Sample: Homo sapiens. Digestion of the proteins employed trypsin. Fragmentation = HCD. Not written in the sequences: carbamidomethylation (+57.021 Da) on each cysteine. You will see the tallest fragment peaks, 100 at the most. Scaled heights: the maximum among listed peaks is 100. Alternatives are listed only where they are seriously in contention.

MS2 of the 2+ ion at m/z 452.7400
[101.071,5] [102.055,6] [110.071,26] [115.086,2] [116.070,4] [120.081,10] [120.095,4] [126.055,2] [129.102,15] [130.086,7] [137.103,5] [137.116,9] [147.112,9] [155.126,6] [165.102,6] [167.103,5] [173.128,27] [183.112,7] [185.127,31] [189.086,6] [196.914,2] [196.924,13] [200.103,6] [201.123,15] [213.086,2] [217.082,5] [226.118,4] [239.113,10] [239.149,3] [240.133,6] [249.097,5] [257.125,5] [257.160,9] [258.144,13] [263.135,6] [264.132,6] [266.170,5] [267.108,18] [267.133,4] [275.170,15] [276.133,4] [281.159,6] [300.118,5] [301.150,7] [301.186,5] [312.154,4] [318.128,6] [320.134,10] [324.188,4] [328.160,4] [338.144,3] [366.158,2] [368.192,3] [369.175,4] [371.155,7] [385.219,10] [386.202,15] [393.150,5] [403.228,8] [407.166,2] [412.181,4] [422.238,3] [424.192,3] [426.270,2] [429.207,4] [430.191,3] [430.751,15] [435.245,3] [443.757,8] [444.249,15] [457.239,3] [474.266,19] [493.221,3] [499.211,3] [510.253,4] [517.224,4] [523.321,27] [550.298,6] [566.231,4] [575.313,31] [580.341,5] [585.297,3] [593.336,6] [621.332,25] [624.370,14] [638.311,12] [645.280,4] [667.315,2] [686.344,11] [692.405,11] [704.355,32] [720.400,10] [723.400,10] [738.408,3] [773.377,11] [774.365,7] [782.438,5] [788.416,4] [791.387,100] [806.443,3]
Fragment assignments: 147.112 [y1 +K]; 275.170 [y2 +Q]; 403.228 [y3 +Q]; 474.266 [y4 +A]; 575.313 [y5 +T]; 704.355 [y6 +E]; 791.387 [y7 +S]; 201.123 [b2 +IS]; 129.102 [y1-H2O]; 130.086 [y1-NH3]; 257.160 [y2-H2O]; 258.144 [y2-NH3]; 385.219 [y3-H2O]; 386.202 [y3-NH3]; 457.239 [y4-NH3]; 686.344 [y6-H2O]; 773.377 [y7-H2O]; 774.365 [y7-NH3]; 183.112 [b2-H2O]; 312.154 [b3-H2O]; 173.128 [a2]; 300.118 [internal SET-H2O]; 301.150 [internal TAQ]; 318.128 [internal SET]; 328.160 [internal AQQ]; 429.207 [internal TAQQ]; 430.191 [internal ETAQ]; 101.071 [immonium Q]; 102.055 [immonium E]
Suggested sequence: ISETAQQK
Certainty: 99%
Calculated mass: 903.4662 Da
Intensity explained: 45%
Cleavages seen: 7 of 7
From protein: Transcription initiation factor TFIID subunit 4 (TAF4, O00268)
Species: Homo sapiens
Order not fixed by the main ion series: none